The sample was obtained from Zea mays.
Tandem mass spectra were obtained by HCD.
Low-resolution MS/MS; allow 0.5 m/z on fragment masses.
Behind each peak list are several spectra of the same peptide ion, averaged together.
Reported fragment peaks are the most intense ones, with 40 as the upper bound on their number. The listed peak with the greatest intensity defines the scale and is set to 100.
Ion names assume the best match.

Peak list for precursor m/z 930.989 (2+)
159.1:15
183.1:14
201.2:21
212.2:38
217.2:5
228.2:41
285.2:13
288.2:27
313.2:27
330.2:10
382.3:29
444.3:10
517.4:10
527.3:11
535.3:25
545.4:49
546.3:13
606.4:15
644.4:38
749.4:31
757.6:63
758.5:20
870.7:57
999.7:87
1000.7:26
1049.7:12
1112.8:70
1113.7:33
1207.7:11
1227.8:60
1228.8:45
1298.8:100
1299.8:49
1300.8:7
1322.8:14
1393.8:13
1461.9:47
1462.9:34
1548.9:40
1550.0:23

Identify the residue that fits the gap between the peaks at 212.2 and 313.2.
The spacing comes out at 101.0. That corresponds to threonine (T), residue mass 101.0.

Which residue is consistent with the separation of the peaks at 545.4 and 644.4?
A difference of 99.0 is observed; it matches valine (V), residue mass 99.1.

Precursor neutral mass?
1859.963 Da, obtained as 2 × (m/z − 1.00728).

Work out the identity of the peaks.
[(288.2, "y2 +IR"), (545.4, "y4 +QE"), (644.4, "y5 +V"), (757.6, "y6 +L"), (870.7, "y7 +L"), (999.7, "y8 +E"), (1112.8, "y9 +L"), (1227.8, "y10 +D"), (1298.8, "y11 +A"), (1461.9, "y12 +Y"), (1548.9, "y13 +S"), (212.2, "b3 +PGG"), (313.2, "b4 +T"), (749.4, "b8"), (527.3, "y4-18"), (382.3, "b5-18"), (285.2, "a4"), (535.3, "a6"), (606.4, "a7"), (546.3, "y4 iso1"), (758.5, "y6 iso1"), (1000.7, "y8 iso1"), (1113.7, "y9 iso1"), (1228.8, "y10 iso1"), (1299.8, "y11 iso1"), (1462.9, "y12 iso1"), (1550.0, "y13 iso1")]

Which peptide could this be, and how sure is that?
PGGTSYADLELLVQEIR, probability 0.99

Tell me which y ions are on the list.
y2, y4, y5, y6, y7, y8, y9, y10, y11, y12 and y13.

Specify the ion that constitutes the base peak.
You are looking at y11 at m/z 1298.8, which corresponds to the last 11 residues (ADLELLVQEIR), charge 1+.

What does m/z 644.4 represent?
Ion: y5. m/z: 644.4. Corresponds to the last 5 residues (VQEIR), charge 1+.

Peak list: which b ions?
b3, b4 and b8.